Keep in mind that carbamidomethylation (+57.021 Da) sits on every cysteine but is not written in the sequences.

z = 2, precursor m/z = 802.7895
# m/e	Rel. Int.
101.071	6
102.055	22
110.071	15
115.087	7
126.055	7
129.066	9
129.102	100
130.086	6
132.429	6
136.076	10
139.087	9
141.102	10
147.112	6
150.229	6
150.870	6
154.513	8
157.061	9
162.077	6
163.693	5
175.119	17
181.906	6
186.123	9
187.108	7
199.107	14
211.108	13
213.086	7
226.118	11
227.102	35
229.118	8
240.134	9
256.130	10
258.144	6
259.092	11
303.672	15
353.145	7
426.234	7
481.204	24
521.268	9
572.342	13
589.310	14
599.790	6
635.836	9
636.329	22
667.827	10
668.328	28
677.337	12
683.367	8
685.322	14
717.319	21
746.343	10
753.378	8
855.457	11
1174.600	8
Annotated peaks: none
Top candidate: unknown

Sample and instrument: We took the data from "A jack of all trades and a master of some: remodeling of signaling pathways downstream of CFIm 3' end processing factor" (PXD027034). Taxon: Homo sapiens. Recorded for this sample: material: cultured cells (cell line). Data were collected on Q Exactive HF.